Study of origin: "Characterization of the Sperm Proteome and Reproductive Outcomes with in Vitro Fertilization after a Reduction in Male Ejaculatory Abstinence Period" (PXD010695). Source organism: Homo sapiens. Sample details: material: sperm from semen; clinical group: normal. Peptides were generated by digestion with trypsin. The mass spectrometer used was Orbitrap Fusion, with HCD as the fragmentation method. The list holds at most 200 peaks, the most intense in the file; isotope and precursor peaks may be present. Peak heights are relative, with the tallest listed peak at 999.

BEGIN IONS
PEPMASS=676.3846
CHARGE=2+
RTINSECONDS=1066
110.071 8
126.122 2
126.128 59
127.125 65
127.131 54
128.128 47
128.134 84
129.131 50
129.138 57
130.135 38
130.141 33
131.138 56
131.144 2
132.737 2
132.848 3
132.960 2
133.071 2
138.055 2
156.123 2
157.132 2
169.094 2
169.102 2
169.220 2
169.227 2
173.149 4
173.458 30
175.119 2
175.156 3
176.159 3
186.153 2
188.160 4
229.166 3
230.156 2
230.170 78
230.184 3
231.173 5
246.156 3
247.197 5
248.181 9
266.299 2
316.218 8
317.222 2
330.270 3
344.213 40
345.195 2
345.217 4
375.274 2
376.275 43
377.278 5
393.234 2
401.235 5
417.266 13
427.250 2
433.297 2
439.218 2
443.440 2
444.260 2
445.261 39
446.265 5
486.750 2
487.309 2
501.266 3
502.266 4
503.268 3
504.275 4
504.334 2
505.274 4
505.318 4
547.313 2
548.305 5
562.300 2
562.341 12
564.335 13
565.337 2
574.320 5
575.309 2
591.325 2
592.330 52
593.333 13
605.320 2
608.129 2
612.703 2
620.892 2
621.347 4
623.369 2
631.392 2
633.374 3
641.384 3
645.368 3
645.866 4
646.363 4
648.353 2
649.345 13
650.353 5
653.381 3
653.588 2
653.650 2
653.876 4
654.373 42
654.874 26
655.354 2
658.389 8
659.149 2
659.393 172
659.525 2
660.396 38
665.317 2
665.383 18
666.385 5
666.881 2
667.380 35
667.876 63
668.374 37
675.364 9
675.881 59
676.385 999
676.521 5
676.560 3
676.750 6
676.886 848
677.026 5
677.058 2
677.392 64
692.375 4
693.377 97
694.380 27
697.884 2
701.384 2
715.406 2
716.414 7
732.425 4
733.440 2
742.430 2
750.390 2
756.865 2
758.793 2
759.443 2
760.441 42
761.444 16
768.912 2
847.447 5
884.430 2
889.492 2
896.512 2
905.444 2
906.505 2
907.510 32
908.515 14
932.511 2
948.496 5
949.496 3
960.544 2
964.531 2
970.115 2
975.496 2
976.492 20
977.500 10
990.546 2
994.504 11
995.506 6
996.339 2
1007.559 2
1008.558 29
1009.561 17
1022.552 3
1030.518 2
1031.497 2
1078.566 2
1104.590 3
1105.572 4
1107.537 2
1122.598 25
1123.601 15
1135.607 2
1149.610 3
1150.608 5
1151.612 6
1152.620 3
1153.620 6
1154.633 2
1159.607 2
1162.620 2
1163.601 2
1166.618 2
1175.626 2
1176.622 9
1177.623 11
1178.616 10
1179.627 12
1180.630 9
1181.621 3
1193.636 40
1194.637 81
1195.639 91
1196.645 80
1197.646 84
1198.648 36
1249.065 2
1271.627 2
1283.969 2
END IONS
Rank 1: [+229.1629]-NTFTPGEK[+229.1629] 0.99
Precursor error: -0.2 ppm
Backbone bonds with an ion: 7 of 7
From protein: Arrestin domain-containing protein 5 (ARRDC5, A6NEK1)
Residues: 197-204
Protein's organism: Homo sapiens
Residues whose order the peaks leave open: none
Explained peaks:
  126.122 reporter ion
  126.128 reporter ion
  127.125 reporter ion
  127.131 reporter ion
  128.128 reporter ion
  128.134 reporter ion
  129.131 reporter ion
  129.138 reporter ion
  130.135 reporter ion
  130.141 reporter ion
  131.138 reporter ion
  131.144 reporter ion
  230.170 tag ion
  231.173 tag ion isotope
  316.218 a(1)
  317.222 a(1) isotope
  344.213 b(1)
  345.217 b(1) isotope
  376.275 y(1)
  377.278 y(1) isotope
  417.266 a(2)
  427.250 b(2)-H2O
  445.261 b(2)
  446.265 b(2) isotope
  487.309 y(2)-H2O
  505.318 y(2)
  562.341 y(3)
  564.335 a(3)
  565.337 a(3) isotope
  574.320 b(3)-H2O
  592.330 b(3)
  593.333 b(3) isotope
  641.384 y(4)-H2O
  659.393 y(4)
  660.396 y(4) isotope
  665.383 a(4)
  666.385 a(4) isotope
  667.380 parent-H2O++
  667.876 parent-NH3++
  668.374 parent-NH3++ isotope
  676.385 parent++
  693.377 b(4)
  694.380 b(4) isotope
  742.430 y(5)-H2O
  760.441 y(5)
  761.444 y(5) isotope
  847.447 b(6)
  889.492 y(6)-H2O
  907.510 y(6)
  908.515 y(6) isotope
  948.496 a(7)
  949.496 a(7) isotope
  976.492 b(7)
  977.500 b(7) isotope
  990.546 y(7)-H2O
  1008.558 y(7)
  1009.561 y(7) isotope